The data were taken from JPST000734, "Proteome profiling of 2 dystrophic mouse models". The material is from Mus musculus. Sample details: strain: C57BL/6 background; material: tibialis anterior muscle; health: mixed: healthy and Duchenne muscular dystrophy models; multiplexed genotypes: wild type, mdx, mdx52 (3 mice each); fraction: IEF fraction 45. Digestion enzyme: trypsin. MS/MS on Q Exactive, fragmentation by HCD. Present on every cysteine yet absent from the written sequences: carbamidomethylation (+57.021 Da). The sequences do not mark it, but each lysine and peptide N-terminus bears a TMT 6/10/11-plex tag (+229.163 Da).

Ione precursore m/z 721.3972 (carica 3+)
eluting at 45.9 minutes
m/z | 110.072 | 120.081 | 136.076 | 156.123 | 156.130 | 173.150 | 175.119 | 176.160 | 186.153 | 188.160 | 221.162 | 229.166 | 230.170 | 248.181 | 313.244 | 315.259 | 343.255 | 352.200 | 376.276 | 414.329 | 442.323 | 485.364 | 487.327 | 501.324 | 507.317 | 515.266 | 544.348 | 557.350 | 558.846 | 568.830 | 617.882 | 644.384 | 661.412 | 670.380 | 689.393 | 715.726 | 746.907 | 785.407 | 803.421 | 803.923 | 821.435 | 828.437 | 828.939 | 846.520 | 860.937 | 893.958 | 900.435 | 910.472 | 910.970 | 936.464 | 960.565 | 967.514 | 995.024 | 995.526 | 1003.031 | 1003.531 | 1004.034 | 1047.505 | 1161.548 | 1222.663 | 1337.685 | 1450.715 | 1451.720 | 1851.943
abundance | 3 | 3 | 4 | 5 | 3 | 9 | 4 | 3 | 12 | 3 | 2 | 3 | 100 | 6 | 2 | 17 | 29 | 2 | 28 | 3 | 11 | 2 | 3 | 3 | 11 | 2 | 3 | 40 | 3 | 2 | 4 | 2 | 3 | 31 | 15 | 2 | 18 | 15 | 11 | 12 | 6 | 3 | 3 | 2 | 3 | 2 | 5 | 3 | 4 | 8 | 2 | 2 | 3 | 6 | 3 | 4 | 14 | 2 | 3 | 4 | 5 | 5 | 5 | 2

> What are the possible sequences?
LVDSKNFDDYMK
Assignment confidence: very strong

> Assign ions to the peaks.
120.081 = imm. F, 136.076 = imm. Y, 230.170 = tag ion, 315.259 = a1, 343.255 = b1, 376.276 = y1, 414.329 = a2, 442.323 = b2, 501.324 = b5++, 507.317 = y2, 557.350 = b3, 644.384 = b4, 670.380 = y3, 689.393 = b8++, 715.726 = parent-NH3+++, 746.907 = b9++, 785.407 = y4, 803.421 = y9++, 803.923 = y9++ 13C, 828.437 = b10++, 828.939 = b10++ 13C, 860.937 = y10++, 893.958 = b11++, 900.435 = y5, 910.472 = y11++, 910.970 = y11++ 13C, 1047.505 = y6, 1161.548 = y7